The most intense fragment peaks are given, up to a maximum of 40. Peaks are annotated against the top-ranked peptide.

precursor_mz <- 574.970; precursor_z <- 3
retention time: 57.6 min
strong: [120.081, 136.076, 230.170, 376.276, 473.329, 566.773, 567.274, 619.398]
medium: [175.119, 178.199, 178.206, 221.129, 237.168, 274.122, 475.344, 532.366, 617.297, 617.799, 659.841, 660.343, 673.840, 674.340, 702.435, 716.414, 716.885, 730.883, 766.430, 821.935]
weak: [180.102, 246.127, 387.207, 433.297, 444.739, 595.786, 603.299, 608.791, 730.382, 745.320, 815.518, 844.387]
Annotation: intact tag 230.170, a2 246.127, b2 274.122, y1 376.276, b3 387.207, y2 475.344, y3 532.366, y4 619.398, y10-NH3 2+ 660.343, y5-CH4SO 702.435, y11-NH3 2+ 716.885, b6 745.320, y5 766.430, y6-CH4SO 815.518, b7 844.387
Match: IC[+57.0215]LEDNVLM[+15.9949]SGVK[+229.1629] (99%)
Modified residues: carbamidomethylation on C2, oxidation on M9 and a TMT 6/10/11-plex tag on K13
Monoisotopic mass: 1721.8895 Da
Share of listed intensity explained: 39%
Protein: Protein FAM3C (Fam3c, Q91VU0)
Location: 85-97

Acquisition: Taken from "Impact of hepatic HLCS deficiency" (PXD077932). The sample originates from Mus musculus. The sample: run type: fraction series; material: liver; genotype: Hlcs floxed; time: 24 h fasted; tmt mix: eGFP-injected control and iCre-injected Hlcs liver knockout; fraction: 16. Digestion protease: trypsin. Acquisition details: instrument Orbitrap Fusion Lumos, fragmentation HCD.